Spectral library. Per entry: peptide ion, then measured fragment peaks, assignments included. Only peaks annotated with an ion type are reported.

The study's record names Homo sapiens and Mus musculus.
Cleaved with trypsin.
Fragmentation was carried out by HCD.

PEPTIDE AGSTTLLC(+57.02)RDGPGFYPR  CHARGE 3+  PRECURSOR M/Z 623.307
120.081 14 immonium F
129.065 22 b2
136.075 15 immonium Y
155.081 11 internal GP
175.120 12 y1
187.144 10 internal TL-CO
197.127 7 internal TL-H2O
198.086 7 b3-H2O
215.139 16 internal TL
216.096 10 b3
255.145 7 y2-NH3
272.171 7 y2
299.133 8 b4-H2O
400.180 6 b5-H2O
532.762 10 y9²⁺
612.783 59 y10²⁺
639.320 8 y5
669.324 100 y11²⁺
725.866 96 y12²⁺
736.371 9 y6
767.878 8 y13-NH3²⁺
776.389 94 y13²⁺
793.394 27 y7
826.914 42 y14²⁺
861.430 7 y15-H2O²⁺
870.434 27 y15²⁺
890.426 8 y8-H2O
898.940 36 y16²⁺
908.425 12 y8
Match probability: 0.99

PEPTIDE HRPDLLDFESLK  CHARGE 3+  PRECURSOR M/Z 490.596
110.071 61 immonium H
120.081 74 immonium F
129.102 76 y1-H2O
130.086 47 y1-NH3
147.113 71 y1
173.128 20 internal SL-CO
199.180 71 internal LL-CO
201.123 14 internal SL
213.088 8 internal PD
217.081 13 internal ES
227.175 12 internal LL
253.627 100 b4²⁺
260.196 12 y2
277.141 10 b2-NH3
294.169 16 b2
310.170 24 b5²⁺
330.165 13 internal ESL
347.230 16 y3
424.225 45 b7²⁺
476.272 11 y4
497.759 17 b8²⁺
506.246 33 b4
562.281 18 b9²⁺
596.793 11 b10-H2O²⁺
619.330 47 b5
623.341 17 y5
732.415 12 b6
738.368 43 y6
847.443 32 b7
851.447 9 y7
994.510 10 b8
1192.567 9 b10-H2O
Match probability: 0.99

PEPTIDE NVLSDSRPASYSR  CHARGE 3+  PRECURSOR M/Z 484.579
136.075 26 immonium Y
158.092 6 y1-NH3
169.097 11 internal PA
175.120 16 y1
186.123 69 a2
214.119 20 b2
462.240 61 y8²⁺
519.751 6 y9²⁺
563.271 39 y10²⁺
610.802 6 y11-H2O²⁺
611.295 7 y11-NH3²⁺
619.809 100 y11²⁺
669.353 6 y12²⁺
680.336 17 y6
Match probability: 0.99

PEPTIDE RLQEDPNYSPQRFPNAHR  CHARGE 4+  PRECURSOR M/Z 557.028
110.071 98 immonium H
120.081 12 immonium F
136.075 48 immonium Y
175.119 18 y1
374.871 11 y9³⁺
398.254 8 b3
513.270 8 y8²⁺
527.290 9 b4
553.289 11 y9-NH3²⁺
561.799 100 y9²⁺
605.316 32 y10²⁺
642.319 56 b5
684.328 10 b17³⁺
686.849 25 y11²⁺
734.354 12 b12-NH3²⁺
739.370 9 b6
743.862 17 y12²⁺
783.884 9 y13-NH3²⁺
784.389 11 y13-NH3²⁺ 13C
853.414 29 b7
Match probability: 0.99

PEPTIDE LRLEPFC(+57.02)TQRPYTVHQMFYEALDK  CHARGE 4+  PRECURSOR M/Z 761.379
110.071 71 immonium H
120.081 10 immonium F
129.102 21 y1-H2O
130.086 21 y1-NH3
136.076 11 immonium Y
147.113 36 y1
253.167 5 b2-NH3
262.140 29 y2
375.226 7 y3
446.259 13 y4
512.317 7 b4
563.767 13 y9-H2O²⁺
575.301 7 y5
633.661 24 b15³⁺
641.298 18 y10²⁺
651.337 5 b10²⁺
676.349 80 b16³⁺
720.028 29 b17³⁺
738.365 20 y6
756.875 10 p-H2O⁴⁺
757.124 31 p-NH3⁴⁺
757.374 55 p-NH3⁴⁺ 13C
757.623 35 p-NH3⁴⁺ 13C2
769.051 27 b18³⁺
822.920 9 b13-H2O²⁺
823.416 18 b19³⁺
831.924 21 b13²⁺
844.396 8 y20³⁺
866.422 42 b20³⁺
871.408 5 y14²⁺
872.440 5 b14-H2O²⁺
881.460 100 b14²⁺
885.431 33 y7
890.107 25 b21³⁺
949.986 66 b15²⁺
966.139 11 b23³⁺
1014.020 5 b16²⁺
1016.474 39 y8
1079.532 8 b17²⁺
1127.520 10 y9-NH3
1144.537 25 y9
Match probability: 0.99